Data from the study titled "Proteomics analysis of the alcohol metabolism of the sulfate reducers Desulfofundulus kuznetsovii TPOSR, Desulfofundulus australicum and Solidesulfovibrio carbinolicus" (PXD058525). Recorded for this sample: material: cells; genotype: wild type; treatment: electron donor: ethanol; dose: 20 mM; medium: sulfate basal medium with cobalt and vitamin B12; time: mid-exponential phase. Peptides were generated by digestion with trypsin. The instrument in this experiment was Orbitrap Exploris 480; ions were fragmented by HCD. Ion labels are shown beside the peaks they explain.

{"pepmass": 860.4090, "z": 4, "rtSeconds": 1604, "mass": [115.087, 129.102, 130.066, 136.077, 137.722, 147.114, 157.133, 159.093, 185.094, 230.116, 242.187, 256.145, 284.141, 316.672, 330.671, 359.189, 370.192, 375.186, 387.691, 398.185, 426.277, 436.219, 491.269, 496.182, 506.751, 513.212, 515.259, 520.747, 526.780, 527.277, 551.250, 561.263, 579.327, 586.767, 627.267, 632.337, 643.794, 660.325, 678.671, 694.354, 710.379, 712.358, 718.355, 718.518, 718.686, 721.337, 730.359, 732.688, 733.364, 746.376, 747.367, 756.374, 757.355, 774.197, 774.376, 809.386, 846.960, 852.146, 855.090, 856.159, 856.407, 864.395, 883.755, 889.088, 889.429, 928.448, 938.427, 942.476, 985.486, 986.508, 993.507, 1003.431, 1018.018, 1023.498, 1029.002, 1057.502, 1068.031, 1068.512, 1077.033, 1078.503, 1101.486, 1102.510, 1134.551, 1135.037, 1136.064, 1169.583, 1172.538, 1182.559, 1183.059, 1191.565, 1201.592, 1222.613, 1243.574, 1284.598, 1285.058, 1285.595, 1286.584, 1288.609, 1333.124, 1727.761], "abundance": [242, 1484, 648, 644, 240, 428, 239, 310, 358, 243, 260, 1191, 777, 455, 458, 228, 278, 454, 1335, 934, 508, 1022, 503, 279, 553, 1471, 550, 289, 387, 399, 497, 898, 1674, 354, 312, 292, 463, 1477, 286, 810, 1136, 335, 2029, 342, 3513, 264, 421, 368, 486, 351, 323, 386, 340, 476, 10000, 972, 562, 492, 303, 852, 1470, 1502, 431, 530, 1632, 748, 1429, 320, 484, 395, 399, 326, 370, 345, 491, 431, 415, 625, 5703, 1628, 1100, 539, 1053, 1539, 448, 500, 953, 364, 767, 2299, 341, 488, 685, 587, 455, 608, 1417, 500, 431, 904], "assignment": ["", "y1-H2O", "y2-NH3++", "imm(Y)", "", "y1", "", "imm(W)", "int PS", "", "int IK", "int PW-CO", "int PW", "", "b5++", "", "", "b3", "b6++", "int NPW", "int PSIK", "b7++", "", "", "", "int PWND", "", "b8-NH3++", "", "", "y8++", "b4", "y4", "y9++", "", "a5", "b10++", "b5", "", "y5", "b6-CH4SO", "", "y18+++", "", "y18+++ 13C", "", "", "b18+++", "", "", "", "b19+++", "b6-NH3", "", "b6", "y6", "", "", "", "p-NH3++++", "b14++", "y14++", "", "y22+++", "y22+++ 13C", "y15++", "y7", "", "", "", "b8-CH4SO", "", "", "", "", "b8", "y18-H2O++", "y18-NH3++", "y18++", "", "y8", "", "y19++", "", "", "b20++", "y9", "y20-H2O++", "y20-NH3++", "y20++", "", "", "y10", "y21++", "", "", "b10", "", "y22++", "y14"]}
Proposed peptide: RAM[Oxidation]WVNPWNDPSIKPHSYAAYEDDFREK (very strong, 99%)
PTMs: oxidation on M3; Chemical formula: C155H220N42O46S; Calculated mass: 3437.5888 Da; Mass error: +5.3 ppm; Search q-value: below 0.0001; Source protein: Menaquinol oxidoreductase (C3Y92_18535, A0A4P6HPB2); Protein positions: 294-321; Order not shown by the fragments: R1-M3, P11-I13, P15-Y18, F25-E27